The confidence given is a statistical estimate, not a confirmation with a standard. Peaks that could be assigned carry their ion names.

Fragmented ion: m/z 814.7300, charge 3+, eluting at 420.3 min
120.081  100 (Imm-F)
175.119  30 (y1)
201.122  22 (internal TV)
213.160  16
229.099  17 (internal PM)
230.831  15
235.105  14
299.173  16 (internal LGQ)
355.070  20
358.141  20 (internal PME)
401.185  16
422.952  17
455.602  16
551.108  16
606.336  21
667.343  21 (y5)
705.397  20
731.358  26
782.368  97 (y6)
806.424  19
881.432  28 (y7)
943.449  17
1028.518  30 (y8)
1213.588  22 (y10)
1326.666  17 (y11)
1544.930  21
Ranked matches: {"AGVPMEVMGLMLGQFVDEYTVR": "90%"}
Mods: none; Monoisotopic mass: 2441.1793 Da; Precursor mass error: -4.6 ppm; Source protein: 26S proteasome non-ATPase regulatory subunit 14 (TRIADDRAFT_32120, B3SA12); Protein positions: 47-68; Measured neutral mass: 2441.168 Da; Order not shown by the fragments: A1-M11, G13-Q14, E18-V21

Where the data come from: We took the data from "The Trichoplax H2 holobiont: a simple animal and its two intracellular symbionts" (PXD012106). The sample comes from Trichoplax sp. H2. Digestion was done with trypsin. The fragmentation method was HCD, and the measurements were made on Q Exactive.